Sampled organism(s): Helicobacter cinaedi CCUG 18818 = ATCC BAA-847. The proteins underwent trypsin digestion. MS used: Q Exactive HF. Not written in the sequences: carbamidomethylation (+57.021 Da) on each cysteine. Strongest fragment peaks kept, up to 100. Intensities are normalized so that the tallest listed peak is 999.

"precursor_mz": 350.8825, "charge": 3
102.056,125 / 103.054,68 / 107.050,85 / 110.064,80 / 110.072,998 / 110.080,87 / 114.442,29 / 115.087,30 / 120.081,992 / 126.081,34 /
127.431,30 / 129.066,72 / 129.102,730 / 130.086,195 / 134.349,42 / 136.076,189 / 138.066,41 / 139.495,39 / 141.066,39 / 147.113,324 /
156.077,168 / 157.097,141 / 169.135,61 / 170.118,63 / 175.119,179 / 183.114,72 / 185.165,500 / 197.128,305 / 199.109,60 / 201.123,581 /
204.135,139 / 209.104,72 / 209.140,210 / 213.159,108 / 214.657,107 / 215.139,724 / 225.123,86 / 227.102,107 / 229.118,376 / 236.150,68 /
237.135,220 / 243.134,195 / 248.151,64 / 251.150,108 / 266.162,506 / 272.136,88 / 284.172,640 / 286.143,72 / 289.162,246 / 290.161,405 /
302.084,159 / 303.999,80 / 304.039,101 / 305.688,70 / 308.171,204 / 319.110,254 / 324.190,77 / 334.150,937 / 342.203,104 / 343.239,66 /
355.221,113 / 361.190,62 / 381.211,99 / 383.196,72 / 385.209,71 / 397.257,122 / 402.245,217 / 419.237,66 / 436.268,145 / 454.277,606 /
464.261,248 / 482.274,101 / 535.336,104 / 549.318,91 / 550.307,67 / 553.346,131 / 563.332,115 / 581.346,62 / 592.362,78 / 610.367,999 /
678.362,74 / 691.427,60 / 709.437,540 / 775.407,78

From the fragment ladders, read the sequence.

The precursor has m/z 350.8825 and charge 3+, which gives a neutral mass of 1049.626 Da.

Here is the y series, read from the C-terminus and starting from water plus a proton (19.018):
y1 147.113: +128.095 = K
y2 284.172: +137.059 = H
y3 397.257: +113.085 = L/I
y4 454.277: +57.020 = G
y5 553.346: +99.069 = V
y6 610.367: +57.021 = G
y7 709.437: +99.070 = V
Final y -> MH+: 341.20 = an unread stretch

Starting from a proton (1.007), the b series reads from the N-terminus:
b2 229.118: +228.111 = a gap that fits D + L/I, or E + V, or M + P (order open)
b3 342.203: +113.085 = L/I

What the steps support is <gap 228.111>LVGVGLHK; they leave the rest open. L is written for L/I.

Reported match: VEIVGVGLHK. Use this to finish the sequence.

228.111: VE, 228.111 by calculation
Whole peptide: calculated 1049.623 Da, measured 1049.626.

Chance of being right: 0.99
Assignments: 147.113 -> y(1) | 284.172 -> y(2) | 397.257 -> y(3) | 454.277 -> y(4) | 553.346 -> y(5) | 610.367 -> y(6) | 305.688 -> y(6)++ | 709.437 -> y(7) | 355.221 -> y(7)++ | 229.118 -> b(2) | 342.203 -> b(3) | 129.102 -> y(1)-H2O | 130.086 -> y(1)-NH3 | 266.162 -> y(2)-H2O | 436.268 -> y(4)-H2O | 324.190 -> b(3)-H2O | 201.123 -> a(2) | 308.171 -> internal GLH | 102.056 -> immonium E | 110.072 -> immonium H